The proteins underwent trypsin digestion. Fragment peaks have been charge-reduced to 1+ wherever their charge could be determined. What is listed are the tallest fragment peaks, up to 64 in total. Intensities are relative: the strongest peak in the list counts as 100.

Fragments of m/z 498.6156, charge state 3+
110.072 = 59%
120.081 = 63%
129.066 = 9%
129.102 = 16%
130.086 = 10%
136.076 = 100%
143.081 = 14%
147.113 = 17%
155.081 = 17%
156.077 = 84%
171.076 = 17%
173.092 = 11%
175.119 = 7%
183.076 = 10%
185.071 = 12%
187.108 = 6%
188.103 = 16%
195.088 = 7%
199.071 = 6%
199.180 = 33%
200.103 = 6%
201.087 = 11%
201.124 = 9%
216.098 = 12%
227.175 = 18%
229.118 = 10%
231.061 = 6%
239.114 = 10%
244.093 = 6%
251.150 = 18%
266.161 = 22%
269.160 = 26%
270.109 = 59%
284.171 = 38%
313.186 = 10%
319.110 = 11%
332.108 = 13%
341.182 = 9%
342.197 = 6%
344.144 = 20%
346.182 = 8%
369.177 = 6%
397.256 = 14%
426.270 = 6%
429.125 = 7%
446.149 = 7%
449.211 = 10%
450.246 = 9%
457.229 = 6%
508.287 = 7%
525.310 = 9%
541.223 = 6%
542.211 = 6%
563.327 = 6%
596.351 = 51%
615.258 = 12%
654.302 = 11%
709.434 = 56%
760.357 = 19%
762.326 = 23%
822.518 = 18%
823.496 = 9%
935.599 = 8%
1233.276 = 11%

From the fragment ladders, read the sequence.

Precursor at m/z 498.6156 and 3+, hence neutral mass 1492.825 Da.

From a start of water plus a proton (19.018), the y ions read from the C-terminal end:
y1 147.113: +128.095 = K
y2 284.171: +137.058 = H
y3 397.256: +113.085 = L/I
y4 525.310: +128.054 = Q
y5 596.351: +71.041 = A
y6 709.434: +113.083 = L/I
y7 822.518: +113.084 = L/I
y8 935.599: +113.081 = L/I
Last y -> MH+ (whole peptide): 558.23 = residues not identified by this step

b series | from N-terminus | start H+ (1.007):
b2 216.098: +215.091 = tentatively N + T, or Q + S, order unknown
b4 446.149: +230.051 = perhaps D + D

Between the cleavages of b 446.149 and y 935.599, by the precursor mass: 113.09 = L/I

Together the steps give <215.091><230.051>LLLLAQLHK, with each open stretch written as its mass. L = Leu or Ile.

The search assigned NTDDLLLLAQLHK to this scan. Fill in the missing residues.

215.091 Da is NT, whose residues add up to 215.091.
230.051 Da is DD, whose residues add up to 230.054.
Total: 1492.825 Da calculated, 1492.825 Da from the precursor.

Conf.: firm
Fragment ions: 147.113 (y1); 284.171 (y2); 397.256 (y3); 525.310 (y4); 596.351 (y5); 709.434 (y6); 822.518 (y7); 935.599 (y8); 216.098 (b2); 446.149 (b4); 129.102 (y1-H2O); 130.086 (y1-NH3); 266.161 (y2-H2O); 508.287 (y4-NH3); 199.071 (b2-NH3); 429.125 (b4-NH3); 541.223 (b5-H2O); 542.211 (b5-NH3); 654.302 (b6-H2O); 188.103 (a2); 313.186 (internal LAQ); 332.108 (internal TDD); 344.144 (internal DDL); 426.270 (internal LLAQ); 450.246 (internal AQLH); 457.229 (internal DDLL); 110.072 (imm(H))